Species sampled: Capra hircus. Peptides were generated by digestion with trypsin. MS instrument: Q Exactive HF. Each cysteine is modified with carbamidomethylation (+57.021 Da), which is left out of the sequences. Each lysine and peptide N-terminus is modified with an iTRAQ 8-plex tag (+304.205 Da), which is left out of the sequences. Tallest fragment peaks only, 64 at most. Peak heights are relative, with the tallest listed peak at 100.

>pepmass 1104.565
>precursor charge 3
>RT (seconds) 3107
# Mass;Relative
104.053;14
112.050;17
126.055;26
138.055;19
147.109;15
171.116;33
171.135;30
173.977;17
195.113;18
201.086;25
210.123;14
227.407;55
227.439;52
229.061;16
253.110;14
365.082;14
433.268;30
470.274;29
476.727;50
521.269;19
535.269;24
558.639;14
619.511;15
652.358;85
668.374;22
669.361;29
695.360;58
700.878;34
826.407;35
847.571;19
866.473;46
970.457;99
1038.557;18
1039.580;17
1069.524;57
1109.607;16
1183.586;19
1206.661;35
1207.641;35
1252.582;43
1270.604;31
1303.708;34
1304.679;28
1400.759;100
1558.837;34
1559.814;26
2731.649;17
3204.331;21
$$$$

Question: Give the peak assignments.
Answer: y4 (470.274); y6 +PT (668.374); y8 +PT (866.473); y10 +AT (1038.557); y11 +A (1109.607); y12 +P (1206.661); y13 +P (1303.708); y13 2+ (652.358); y14 +P (1400.759); y14 2+ (700.878); y16 +GT (1558.837); b2 +GA (433.268); b4 +FD (695.360); b5 +M (826.407); b7 +SG (970.457); b8 +V (1069.524); b10 +GG (1183.586); b11 +S (1270.604); b11-H2O (1252.582); internal-PP (195.113); internal-AE (201.086); imm. M (104.053)

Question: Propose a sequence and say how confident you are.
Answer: GAFDMSGVGGSLAEAVGTPPPAATPTPTPPTR, 0.99

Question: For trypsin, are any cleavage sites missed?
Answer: None present.

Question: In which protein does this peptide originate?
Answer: Epsin 1 (EPN1, A0A452EAR2), residues 437 to 468; the same sequence is also encoded elsewhere (other genes: 1).